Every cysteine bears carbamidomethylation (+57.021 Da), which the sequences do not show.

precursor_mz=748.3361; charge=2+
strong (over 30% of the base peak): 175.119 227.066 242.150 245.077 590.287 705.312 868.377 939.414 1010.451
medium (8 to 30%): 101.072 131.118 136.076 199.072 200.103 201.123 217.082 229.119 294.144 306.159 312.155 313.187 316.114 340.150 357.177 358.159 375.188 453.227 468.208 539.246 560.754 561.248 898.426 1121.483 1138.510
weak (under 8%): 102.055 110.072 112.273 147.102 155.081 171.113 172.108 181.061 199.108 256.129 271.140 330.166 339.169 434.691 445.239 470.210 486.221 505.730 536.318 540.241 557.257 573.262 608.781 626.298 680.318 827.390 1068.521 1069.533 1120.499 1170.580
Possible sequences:
1. EDLQAAYDHFMR [secure]
Formula: C65H94N18O21S | Monoisotopic mass: 1494.6562 Da | Intensity explained: 84% | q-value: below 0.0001 | Protein: Dynein gamma chain, flagellar outer arm (ODA2, Q39575) | Location: 991-1002 | Taxon: Chlamydomonas reinhardtii | Residues the ladder does not order: E1-D2
Identified fragments: immonium Q 101.072, a1 102.055, immonium H 110.072, immonium Y 136.076, int. QA-CO 172.108, y1 175.119, int. QA 200.103, int. DL-CO 201.123, a2 217.082, b2-H2O 227.066, int. DL 229.119, int. LQ 242.150, b2 245.077, int. QAA 271.140, y2 306.159, int. LQA 313.187, a3 330.166, b3-H2O 340.150, int. DLQ 357.177, b3 358.159, y6++ 434.691, y3 453.227, b4-H2O 468.208, y7++ 470.210, b4 486.221, y8++ 505.730, b5-H2O 539.246, b5 557.257, y9-H2O++ 560.754, y9-NH3++ 561.248, y4-NH3 573.262, y4 590.287, y10++ 626.298, y5 705.312, y6 868.377, y7 939.414, y8 1010.451, y9-H2O 1120.499, y9-NH3 1121.483, y9 1138.510

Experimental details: The sample originates from Chlamydomonas reinhardtii. Experimental condition: strain: 21gr (CC-1690, mt+); genotype: wild type; material: cilia. The proteins were cleaved with trypsin. Setup: Q Exactive HF, HCD.